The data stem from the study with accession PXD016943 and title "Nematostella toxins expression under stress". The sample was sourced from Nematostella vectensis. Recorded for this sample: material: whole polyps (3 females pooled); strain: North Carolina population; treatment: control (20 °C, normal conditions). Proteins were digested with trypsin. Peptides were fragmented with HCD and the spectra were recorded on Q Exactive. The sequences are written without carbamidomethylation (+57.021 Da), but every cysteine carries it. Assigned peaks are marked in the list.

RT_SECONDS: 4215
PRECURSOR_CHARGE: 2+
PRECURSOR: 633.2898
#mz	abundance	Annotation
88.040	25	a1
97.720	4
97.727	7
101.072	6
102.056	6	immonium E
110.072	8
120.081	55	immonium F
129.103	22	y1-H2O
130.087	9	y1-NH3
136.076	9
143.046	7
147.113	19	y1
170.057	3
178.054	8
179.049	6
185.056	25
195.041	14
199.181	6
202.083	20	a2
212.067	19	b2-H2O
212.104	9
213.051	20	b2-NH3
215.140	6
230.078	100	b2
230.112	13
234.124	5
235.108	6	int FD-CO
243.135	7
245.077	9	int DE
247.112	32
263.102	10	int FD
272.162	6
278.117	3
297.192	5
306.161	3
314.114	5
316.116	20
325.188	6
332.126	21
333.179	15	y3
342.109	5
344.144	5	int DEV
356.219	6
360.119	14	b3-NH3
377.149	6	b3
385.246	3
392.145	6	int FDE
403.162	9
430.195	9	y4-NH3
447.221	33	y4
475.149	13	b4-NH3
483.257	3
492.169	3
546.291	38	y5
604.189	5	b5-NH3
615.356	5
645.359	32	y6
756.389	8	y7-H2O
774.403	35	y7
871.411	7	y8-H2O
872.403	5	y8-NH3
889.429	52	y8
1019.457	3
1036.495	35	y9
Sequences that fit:
1. DNFDEVVNGEK 99%
Modifications: none
Formula: C53H80N14O22
Mass error: +6.2 ppm
Cleavages seen: 8 of 10
Species: Nematostella vectensis
Order taken from the database: D1-N2, G9-E10